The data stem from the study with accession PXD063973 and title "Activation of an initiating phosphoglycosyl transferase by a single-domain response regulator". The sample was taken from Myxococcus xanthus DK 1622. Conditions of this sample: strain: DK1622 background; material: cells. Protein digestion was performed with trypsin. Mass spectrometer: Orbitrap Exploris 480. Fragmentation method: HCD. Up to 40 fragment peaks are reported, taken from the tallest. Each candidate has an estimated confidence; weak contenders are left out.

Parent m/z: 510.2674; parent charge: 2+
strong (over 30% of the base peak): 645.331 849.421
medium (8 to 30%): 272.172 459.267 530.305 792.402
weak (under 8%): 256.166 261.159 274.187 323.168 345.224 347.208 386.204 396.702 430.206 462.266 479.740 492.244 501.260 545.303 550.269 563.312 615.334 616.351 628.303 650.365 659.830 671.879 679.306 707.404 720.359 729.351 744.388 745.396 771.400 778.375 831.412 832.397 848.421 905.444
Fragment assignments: {"274.187": "y2 +VR", "345.224": "y3 +A", "459.267": "y4 +N", "530.305": "y5 +A", "645.331": "y6 +N[+0.9840]", "323.168": "y6²⁺", "792.402": "y7 +F", "396.702": "y7²⁺", "849.421": "y8 +G", "628.303": "y6-NH3", "832.397": "y8-NH3", "501.260": "p-H2O²⁺"}
Ranking:
#1 AVGFN[+0.9840]ANAVR (99%)
Mods: deamidation on N5
Calculated monoisotopic mass: 1018.5196 Da
Cleavages seen: 7 of 9
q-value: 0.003
Organism: Myxococcus xanthus
Observed mass: 1018.520 Da
Order not fixed by the main ion series: A1-V2, V9-R10